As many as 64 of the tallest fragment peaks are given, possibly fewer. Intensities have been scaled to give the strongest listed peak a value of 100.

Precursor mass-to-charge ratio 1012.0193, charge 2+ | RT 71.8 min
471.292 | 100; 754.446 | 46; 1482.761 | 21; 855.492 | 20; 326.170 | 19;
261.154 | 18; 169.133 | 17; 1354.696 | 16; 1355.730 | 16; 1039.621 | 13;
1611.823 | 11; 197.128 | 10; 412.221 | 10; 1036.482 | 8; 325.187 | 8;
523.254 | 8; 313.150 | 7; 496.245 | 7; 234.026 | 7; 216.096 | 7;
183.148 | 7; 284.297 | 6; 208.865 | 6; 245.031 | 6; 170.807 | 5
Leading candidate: SGAPVEGAGEEALTPSVPINK (secure)
Mods: none
Molecular formula: C87H143N23O32
Mass error: -1.4 ppm
Intensity explained: 83%
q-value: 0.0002
Source protein: DNA topoisomerase 2-beta (TOP2B, Q02880)
Organism: Homo sapiens
Observed mass: 2022.024 Da
Order taken from the database: S1-A3, G7-A8, G9-E11, A12-L13, P15-V17, P18-I19, N20-K21
Labelled peaks: y2 261.154, y4 471.292, y7 754.446, y8 855.492, y10 1039.621, y13 1354.696, y15 1482.761, y16 1611.823, b3 216.096, b4 313.150, b5 412.221, b6-H2O 523.254, internal-PV-CO 169.133, internal-PV 197.128, internal-PIN 325.187, internal-PVE 326.170

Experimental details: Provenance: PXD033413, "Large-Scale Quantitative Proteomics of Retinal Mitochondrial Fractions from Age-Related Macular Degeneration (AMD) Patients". Biological source: Homo sapiens. Conditions of this sample: material: retinal pigment epithelium, organelle-enriched fraction; clinical group: early AMD (Minnesota Grading System stage 2). Proteins were subjected to digestion with trypsin. The instrument in this experiment was Orbitrap Fusion Lumos.